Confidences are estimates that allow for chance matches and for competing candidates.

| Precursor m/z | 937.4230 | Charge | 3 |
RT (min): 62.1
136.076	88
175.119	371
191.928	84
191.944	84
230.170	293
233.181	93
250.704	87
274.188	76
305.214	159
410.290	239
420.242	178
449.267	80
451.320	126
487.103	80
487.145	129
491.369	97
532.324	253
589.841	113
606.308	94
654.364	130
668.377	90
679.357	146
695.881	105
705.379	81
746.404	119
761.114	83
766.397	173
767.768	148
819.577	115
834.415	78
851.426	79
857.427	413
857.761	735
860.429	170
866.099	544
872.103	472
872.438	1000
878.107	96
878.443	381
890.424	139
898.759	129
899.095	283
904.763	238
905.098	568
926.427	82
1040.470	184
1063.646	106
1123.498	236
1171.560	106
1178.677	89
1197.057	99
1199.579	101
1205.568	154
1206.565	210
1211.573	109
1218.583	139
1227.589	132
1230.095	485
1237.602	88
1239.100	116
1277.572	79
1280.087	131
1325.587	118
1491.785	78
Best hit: [TMTpro]-GSTESC[Carbamidomethyl]NT[Phospho]TT[Phospho]EDEDLK[TMTpro]VR (prob. 90%)
Precursor error: +3.4 ppm | Backbone bonds with an ion: 11 of 17 | Protein match: Calcium/calmodulin-dependent protein kinase type II subunit gamma (Camk2g, Q923T9) | Location: 380-397 | Taxon: Mus musculus | Observed mass: 2809.247 Da | Order taken from the database: G1-S2, T3-E4, T8-T10, E13-D14, L15-K16
Assigned peaks: precursor-H3PO4+++ 13C 905.098 | y1 175.119 | y6++ 532.324 | y4++ 410.290 | precursor-H3PO4+++ 904.763 | b8-H3PO4 1123.498 | b7 1040.470 | b5 766.397 | whole tag 305.214 | b4 679.357 | y8++ 654.364 | y10-H3PO4++ 746.404 | y4 819.577 | y7++ 589.841 | y6 1063.646 | y9-H3PO4++ 695.881 | y7 1178.677 | b6 926.427 | b2 449.267 | y10-H3PO4 1491.785 | y2 274.188

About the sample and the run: Origin (species): Mus musculus. Conditions of this sample: material: whole brain; time: postnatal day 21; extract: phosphopeptide immunoaffinity enrichment. Protease for the digest: trypsin. Precursors were fragmented using HCD; instrument: Orbitrap Fusion.